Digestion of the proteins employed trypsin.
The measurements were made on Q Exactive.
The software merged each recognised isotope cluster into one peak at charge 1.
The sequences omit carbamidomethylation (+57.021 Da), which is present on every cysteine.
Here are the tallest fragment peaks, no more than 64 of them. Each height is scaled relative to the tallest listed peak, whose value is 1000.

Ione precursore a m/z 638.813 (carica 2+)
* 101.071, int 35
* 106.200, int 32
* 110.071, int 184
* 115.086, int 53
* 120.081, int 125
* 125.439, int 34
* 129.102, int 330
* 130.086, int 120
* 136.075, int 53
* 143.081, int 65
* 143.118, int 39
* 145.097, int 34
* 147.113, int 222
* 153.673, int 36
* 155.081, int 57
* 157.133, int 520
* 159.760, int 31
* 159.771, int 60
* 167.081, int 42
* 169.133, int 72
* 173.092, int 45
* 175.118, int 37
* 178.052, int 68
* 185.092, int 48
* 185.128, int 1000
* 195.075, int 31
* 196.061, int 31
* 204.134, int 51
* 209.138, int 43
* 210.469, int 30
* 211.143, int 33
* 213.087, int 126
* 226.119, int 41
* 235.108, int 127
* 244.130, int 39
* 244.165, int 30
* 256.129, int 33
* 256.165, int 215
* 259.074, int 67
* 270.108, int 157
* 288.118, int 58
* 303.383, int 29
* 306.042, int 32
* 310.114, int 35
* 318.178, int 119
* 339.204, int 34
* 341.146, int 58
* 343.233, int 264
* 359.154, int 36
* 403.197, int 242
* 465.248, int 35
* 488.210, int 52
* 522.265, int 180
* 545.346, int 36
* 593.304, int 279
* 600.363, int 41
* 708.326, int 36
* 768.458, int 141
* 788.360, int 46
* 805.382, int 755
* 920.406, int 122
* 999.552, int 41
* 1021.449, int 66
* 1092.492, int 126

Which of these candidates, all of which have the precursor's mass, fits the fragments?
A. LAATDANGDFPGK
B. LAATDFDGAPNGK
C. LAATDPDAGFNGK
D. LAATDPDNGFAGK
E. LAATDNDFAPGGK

It is C, LAATDPDAGFNGK. A count of matched b and y ions gives 9 for A, 10 for B, 14 for C, 11 for D and 9 for E.

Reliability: near certain, 99%
Fragment ions:
m/z 115.086: internal-AA-CO
m/z 120.081: immonium F
m/z 129.102: y_1-H2O
m/z 130.086: y_1-NH3
m/z 143.081: internal-AA
m/z 145.097: internal-AT-CO
m/z 147.113: y_1
m/z 155.081: internal-AT-H2O
m/z 157.133: a_2
m/z 173.092: internal-AT
m/z 185.092: internal-DP-CO
m/z 185.128: b_2
m/z 204.134: y_2
m/z 213.087: internal-DP
m/z 226.119: internal-AAT-H2O
m/z 244.130: internal-AAT
m/z 256.165: b_3
m/z 270.108: internal-ATD-H2O
m/z 288.118: internal-ATD
m/z 318.178: y_3
m/z 339.204: b_4-H2O
m/z 341.146: internal-PDAG
m/z 359.154: internal-AATD
m/z 403.197: y_8²⁺
m/z 465.248: y_4
m/z 488.210: internal-PDAGF
m/z 522.265: y_5
m/z 593.304: y_6
m/z 708.326: y_7
m/z 788.360: y_8-NH3
m/z 805.382: y_8
m/z 920.406: y_9
m/z 1021.449: y_10
m/z 1092.492: y_11